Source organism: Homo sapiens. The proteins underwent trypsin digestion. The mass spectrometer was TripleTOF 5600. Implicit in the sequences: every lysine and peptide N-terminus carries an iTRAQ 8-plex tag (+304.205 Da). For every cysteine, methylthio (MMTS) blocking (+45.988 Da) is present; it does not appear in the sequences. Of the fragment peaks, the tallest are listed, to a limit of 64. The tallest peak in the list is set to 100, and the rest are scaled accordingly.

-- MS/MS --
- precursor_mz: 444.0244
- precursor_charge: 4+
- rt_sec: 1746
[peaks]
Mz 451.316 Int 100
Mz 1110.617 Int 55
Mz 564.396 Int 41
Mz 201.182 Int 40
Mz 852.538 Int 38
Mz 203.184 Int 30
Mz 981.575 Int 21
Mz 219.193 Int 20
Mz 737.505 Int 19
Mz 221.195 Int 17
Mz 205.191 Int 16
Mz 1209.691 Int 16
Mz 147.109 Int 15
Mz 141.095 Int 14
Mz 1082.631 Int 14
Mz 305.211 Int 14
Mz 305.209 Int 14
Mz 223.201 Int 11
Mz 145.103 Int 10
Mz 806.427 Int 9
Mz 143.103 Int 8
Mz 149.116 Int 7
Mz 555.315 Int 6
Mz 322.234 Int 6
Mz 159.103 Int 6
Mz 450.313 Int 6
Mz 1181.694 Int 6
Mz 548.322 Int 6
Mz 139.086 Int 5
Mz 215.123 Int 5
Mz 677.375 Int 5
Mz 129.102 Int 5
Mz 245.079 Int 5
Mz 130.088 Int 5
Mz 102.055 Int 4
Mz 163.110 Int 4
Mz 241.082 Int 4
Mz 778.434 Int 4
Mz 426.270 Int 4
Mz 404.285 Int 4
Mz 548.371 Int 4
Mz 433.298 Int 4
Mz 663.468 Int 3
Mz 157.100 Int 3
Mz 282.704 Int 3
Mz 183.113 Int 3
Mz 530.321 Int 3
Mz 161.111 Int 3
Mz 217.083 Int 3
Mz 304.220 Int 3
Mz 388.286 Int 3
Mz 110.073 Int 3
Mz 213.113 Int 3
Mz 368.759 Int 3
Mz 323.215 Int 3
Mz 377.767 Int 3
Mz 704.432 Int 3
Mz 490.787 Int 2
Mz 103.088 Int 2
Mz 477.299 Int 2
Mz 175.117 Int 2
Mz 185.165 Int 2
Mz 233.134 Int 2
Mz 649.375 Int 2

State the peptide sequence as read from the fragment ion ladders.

The precursor's neutral mass is 1772.068 Da, given m/z 444.0244 and charge 4+.

The y series goes from the C-terminus, and its starting value is water plus a proton (19.018):
y1 451.316: +432.298 = K(+304.21)
y2 564.396: +113.080 = L/I
y3 663.468: +99.072 = V
Spacing between the final y ion and MH+: 1109.61 = a stretch that the mass alone does not identify

b series (read from the N-terminus; start 1.007, a proton):
b1 737.505: +736.498 = K(+304.21) with the terminal +304.21
b2 852.538: +115.033 = D
b3 981.575: +129.037 = E
b4 1110.617: +129.042 = E
b5 1209.691: +99.074 = V
From the final b ion to the full peptide (MH+, water subtracted): 545.37 = a mass that would fit K(+304.21) + L/I

Answer: the peptide is KDEEVLK, with calculated mass 1772.081 Da. The mass differences alone cannot distinguish L from I.

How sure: 98%
Marked peaks: 102.055 (immonium E), 282.704 (y2++), 305.211 (whole tag), 451.316 (y1), 564.396 (y2), 663.468 (y3), 737.505 (b1), 852.538 (b2), 981.575 (b3), 1082.631 (a4), 1110.617 (b4), 1181.694 (a5), 1209.691 (b5)